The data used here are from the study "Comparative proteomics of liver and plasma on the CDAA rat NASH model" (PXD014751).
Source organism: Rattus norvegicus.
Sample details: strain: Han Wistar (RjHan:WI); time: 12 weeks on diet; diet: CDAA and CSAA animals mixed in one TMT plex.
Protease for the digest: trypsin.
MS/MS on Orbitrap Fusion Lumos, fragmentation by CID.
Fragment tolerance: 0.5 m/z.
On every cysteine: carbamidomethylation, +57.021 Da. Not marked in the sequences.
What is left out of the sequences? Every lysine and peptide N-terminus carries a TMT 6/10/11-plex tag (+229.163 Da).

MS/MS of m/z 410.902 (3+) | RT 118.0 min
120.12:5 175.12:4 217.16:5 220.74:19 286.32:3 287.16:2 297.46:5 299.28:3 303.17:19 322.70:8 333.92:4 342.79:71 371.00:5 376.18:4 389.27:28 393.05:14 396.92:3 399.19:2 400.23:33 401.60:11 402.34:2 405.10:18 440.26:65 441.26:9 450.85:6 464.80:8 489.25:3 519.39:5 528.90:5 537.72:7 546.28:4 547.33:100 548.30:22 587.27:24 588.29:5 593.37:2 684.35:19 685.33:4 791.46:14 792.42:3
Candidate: GLFPFHQR (prob. 0.99)
Modifications: only the fixed ones
Elemental formula: C56[13C]4H88N15[15N]O12
Share of listed intensity explained: 80%
Order not fixed by the main ion series: G1-L2
Assigned peaks: 120.12 -> imm(F); 175.12 -> y1; 220.74 -> y3++; 303.17 -> y2; 322.70 -> b4++; 342.79 -> y5++; 400.23 -> b2; 405.10 -> precursor-H2O+++; 440.26 -> y3; 441.26 -> y3 isotope; 464.80 -> b6++; 519.39 -> a3; 528.90 -> b7++; 547.33 -> b3; 548.30 -> b3 isotope; 587.27 -> y4; 588.29 -> y4 isotope; 684.35 -> y5; 685.33 -> y5 isotope; 791.46 -> b5; 792.42 -> b5 isotope